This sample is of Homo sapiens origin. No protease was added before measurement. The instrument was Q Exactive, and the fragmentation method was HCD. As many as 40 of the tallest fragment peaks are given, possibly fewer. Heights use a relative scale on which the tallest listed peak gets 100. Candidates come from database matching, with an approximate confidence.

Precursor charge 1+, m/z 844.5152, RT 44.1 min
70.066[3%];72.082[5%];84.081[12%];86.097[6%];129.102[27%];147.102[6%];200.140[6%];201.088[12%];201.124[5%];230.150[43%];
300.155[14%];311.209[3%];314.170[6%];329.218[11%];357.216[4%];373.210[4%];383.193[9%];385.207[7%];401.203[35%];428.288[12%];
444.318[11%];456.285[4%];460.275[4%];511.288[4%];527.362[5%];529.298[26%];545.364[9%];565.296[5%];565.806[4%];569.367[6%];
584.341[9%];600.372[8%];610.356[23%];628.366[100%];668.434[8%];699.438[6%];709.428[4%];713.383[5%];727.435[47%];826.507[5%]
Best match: AEVTKVVV (prob. 99%)
Modifications: none; Elemental formula: C38H69N9O12; Monoisotopic mass: 843.5066 Da; Bonds covered: 6 of 7; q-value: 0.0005; Protein match: Ribonucleoside-diphosphate reductase large subunit (RRM1, P23921); Location: 467-474; Residues whose order the peaks leave open: A1-E2
Fragment matches: {"444.318": "y4", "545.364": "y5", "201.088": "b2", "300.155": "b3", "401.203": "b4", "529.298": "b5", "628.366": "b6", "727.435": "b7", "383.193": "b4-18", "511.288": "b5-18", "610.356": "b6-18", "709.428": "b7-18", "373.210": "a4", "600.372": "a6", "699.438": "a7", "826.507": "prec-18", "201.124": "internal-VT", "230.150": "internal-TK", "311.209": "internal-VTK-18", "329.218": "internal-VTK", "428.288": "internal-VTKV", "72.082": "imm V", "84.081": "imm K-17"}